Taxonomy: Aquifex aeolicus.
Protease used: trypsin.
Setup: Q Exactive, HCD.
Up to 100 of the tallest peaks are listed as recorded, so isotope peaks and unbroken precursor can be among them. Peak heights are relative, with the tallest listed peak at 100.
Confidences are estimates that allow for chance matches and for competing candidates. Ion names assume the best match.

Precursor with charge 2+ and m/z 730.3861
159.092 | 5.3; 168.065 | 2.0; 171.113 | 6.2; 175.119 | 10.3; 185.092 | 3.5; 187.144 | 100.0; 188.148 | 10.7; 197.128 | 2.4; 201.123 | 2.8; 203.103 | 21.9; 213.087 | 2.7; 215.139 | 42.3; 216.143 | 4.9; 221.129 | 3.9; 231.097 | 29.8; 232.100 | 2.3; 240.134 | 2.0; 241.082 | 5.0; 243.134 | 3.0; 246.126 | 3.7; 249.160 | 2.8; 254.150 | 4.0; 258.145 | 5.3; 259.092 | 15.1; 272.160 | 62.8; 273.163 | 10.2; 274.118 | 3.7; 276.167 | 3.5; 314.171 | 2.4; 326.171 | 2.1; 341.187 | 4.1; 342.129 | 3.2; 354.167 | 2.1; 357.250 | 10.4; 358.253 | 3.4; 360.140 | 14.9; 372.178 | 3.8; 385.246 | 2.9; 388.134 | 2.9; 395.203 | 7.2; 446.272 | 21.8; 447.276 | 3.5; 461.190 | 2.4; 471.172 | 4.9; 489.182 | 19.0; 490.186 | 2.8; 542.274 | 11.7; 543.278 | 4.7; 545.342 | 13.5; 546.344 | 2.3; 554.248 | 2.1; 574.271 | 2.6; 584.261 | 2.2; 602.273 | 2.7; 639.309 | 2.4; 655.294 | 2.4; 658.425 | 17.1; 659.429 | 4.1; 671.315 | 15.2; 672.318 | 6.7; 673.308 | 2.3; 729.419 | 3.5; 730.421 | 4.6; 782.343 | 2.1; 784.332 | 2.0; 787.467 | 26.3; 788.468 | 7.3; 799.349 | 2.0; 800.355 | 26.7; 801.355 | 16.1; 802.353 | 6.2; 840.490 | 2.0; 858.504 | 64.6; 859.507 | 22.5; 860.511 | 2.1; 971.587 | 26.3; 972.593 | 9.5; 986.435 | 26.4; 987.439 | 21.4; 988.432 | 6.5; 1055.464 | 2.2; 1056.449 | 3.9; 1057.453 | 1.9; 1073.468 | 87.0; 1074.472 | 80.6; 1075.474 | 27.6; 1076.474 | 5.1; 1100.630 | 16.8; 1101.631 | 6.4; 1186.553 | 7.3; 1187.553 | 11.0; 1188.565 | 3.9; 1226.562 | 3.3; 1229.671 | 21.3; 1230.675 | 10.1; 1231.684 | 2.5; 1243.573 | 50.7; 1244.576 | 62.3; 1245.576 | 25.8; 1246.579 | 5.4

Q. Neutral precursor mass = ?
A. 1458.758 Da, found by subtracting 1.00728 from the m/z and multiplying the difference by 2.

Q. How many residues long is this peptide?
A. The peptide has 13 residues.

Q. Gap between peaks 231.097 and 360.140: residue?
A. The match is glutamate (E): gap 129.043, residue mass 129.043.

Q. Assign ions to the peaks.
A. 175.119 y1; 276.167 y2; 446.272 y4; 545.342 y5; 658.425 y6; 787.467 y7; 858.504 y8; 971.587 y9; 1100.630 y10; 1229.671 y11; 231.097 b2; 360.140 b3; 489.182 b4; 673.308 b6; 840.490 y8-H2O; 213.087 b2-H2O; 342.129 b3-H2O; 471.172 b4-H2O; 584.261 b5-H2O; 655.294 b6-H2O; 784.332 b7-H2O; 203.103 a2; 461.190 a4; 314.171 int EIA; 354.167 int EEI-H2O; 372.178 int EEI; 388.134 int EEE; 232.100 b2 M+1; 447.276 y4 M+1; 490.186 b4 M+1; 546.344 y5 M+1; 659.429 y6 M+1; 788.468 y7 M+1; 859.507 y8 M+1; 860.511 y8 M+2; 972.593 y9 M+1; 1101.631 y10 M+1; 1230.675 y11 M+1; 1231.684 y11 M+2

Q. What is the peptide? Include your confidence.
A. TEEEIAELVGLTR
Estimated probability: 99%
Likely interfering peptide: TLGISWEEFGYR, charge 2, m/z 729.36; its peaks: 215.139 b2; 272.160 b3; 385.246 b4; 395.203 y3; 542.274 y4; 671.315 y5; 800.355 y6; 986.435 y7; 1073.468 y8; 1186.553 y9; 1243.573 y10